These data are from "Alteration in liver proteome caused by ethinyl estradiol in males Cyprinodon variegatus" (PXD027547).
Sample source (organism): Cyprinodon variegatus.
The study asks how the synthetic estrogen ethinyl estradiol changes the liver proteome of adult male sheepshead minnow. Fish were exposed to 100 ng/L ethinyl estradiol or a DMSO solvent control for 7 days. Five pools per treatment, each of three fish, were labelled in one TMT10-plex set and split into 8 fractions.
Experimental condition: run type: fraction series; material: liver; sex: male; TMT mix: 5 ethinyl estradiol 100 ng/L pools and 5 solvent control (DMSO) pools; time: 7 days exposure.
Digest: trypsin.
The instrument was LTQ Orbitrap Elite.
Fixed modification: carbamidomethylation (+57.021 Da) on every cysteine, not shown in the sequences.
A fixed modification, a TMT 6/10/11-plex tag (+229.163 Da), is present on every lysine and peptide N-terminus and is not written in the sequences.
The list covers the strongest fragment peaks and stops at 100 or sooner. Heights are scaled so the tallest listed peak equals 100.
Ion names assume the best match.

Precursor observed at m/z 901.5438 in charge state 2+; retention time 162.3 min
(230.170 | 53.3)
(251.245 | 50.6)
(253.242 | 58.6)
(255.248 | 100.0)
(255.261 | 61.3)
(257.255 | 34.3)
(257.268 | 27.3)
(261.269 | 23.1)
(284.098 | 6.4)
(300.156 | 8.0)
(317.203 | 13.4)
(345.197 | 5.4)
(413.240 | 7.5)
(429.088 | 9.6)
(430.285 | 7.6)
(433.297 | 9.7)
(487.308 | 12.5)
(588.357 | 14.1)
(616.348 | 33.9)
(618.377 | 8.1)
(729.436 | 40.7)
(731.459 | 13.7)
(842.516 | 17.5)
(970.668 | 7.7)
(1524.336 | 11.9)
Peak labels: 433.297 [y2 +GK]; 618.377 [y4 +NA]; 731.459 [y5 +L]; 317.203 [b1 +S]; 430.285 [b2 +L]; 487.308 [b3 +G]; 616.348 [b4 +E]; 729.436 [b5 +L]; 842.516 [b6 +I]; 588.357 [a4]; 300.156 [internal-LGE]; 413.240 [internal-LGEL]; 230.170 [cleaved tag]
ID: SLGELIQTLNAGK, 0.99
Modified residues: only the fixed ones; Chemical formula: C74[13C]8H142N18[15N]2O24; Monoisotopic mass: 1801.0715 Da; Precursor mass error: +0.9 ppm; Intensity explained: 38%; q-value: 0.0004; Source protein: Triosephosphate isomerase (A0A3Q2DJX4)